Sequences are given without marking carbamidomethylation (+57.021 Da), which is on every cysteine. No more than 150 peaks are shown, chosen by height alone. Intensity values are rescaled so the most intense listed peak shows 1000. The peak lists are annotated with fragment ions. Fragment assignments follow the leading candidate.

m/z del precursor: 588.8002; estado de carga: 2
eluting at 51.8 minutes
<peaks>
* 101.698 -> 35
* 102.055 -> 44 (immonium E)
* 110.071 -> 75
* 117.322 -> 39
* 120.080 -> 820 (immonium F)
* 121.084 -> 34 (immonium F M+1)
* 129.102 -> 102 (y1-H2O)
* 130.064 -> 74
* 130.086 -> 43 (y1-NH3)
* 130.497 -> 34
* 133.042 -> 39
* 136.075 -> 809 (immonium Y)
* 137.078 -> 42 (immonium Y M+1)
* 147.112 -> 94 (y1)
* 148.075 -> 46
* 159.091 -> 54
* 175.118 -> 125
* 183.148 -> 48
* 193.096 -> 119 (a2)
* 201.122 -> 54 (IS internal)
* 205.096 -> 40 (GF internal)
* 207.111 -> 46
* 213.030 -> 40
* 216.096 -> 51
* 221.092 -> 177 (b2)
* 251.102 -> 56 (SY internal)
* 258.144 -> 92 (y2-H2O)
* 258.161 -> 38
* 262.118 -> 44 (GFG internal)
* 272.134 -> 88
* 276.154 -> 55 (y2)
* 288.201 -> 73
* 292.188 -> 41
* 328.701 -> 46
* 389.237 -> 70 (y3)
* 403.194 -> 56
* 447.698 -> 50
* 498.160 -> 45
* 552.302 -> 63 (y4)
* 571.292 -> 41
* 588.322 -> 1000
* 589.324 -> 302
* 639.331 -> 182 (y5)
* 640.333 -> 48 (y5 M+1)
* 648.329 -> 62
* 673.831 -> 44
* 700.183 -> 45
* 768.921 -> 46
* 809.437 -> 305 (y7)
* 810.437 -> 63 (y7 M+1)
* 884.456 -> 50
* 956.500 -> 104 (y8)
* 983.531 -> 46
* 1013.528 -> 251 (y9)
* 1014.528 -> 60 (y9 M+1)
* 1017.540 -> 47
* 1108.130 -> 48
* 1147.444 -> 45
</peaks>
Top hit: YGFGISYIEK
Certainty: near certain
Elemental formula: C57H81N11O16
Theoretical neutral mass: 1175.5863 Da
Mass error: -0.4 ppm
Share of listed intensity explained: 56%
Bonds covered: 8 of 9
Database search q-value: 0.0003
From protein: Uncharacterized protein LOC116305849 (LOC116305849, A0A6P8J0I3)
Location: 130-139
Order not fixed by the main ion series: G4-I5

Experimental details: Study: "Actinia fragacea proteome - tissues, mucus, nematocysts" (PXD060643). Sample source (organism): Actinia fragacea. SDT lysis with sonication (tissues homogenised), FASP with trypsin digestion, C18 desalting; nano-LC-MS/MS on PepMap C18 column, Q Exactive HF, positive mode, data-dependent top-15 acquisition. The sample: extract: SDT buffer protein extract, trypsin digest. The digest was prepared with trypsin. MS/MS acquired on Q Exactive HF.